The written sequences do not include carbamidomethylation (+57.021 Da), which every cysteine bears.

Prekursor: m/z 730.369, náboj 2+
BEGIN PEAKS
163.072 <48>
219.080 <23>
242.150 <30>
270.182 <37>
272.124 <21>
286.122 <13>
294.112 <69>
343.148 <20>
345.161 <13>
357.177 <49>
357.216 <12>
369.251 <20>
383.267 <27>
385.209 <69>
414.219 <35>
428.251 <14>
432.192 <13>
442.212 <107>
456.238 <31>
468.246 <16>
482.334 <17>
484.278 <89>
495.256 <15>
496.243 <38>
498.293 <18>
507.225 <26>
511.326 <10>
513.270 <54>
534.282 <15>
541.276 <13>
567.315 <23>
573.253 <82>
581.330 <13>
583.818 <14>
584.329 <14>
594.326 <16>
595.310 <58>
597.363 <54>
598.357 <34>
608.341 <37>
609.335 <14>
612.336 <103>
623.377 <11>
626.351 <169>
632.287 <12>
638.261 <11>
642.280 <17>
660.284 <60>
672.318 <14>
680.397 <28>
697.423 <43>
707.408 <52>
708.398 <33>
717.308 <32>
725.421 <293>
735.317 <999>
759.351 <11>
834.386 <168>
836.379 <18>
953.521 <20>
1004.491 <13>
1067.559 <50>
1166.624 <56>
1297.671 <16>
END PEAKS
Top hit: IQDVGLVPMGGVMSG (99%)
PTMs: none
Molecular formula: C62H106N16O20S2
Monoisotopic mass: 1458.7211 Da
Matched intensity: 78%
Protein: Large ribosomal subunit protein bL12m (MRPL12, P52815)
Neutral mass: 1458.723 Da
What each peak is: 163.072 = y2, 219.080 = int. MS, 242.150 = b2, 270.182 = int. VGL, 272.124 = int. DVG, 286.122 = int. PMG, 294.112 = y3, 345.161 = int. MGGV, 357.177 = b3, 369.251 = int. VGLV, 385.209 = int. DVGL, 432.192 = y5-H2O, 442.212 = int. PMGGV, 495.256 = b5-H2O, 496.243 = b5-NH3, 507.225 = y6, 513.270 = b5, 573.253 = int. PMGGVM, 598.357 = a6, 608.341 = b6-H2O, 626.351 = b6, 638.261 = y7, 697.423 = a7, 707.408 = b7-H2O, 708.398 = b7-NH3, 717.308 = y8-H2O, 725.421 = b7, 735.317 = y8, 834.386 = y9, 953.521 = b9, 1004.491 = y11, 1067.559 = b11, 1166.624 = b12, 1297.671 = b13

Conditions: Species: Homo sapiens. Fragmentation used: HCD.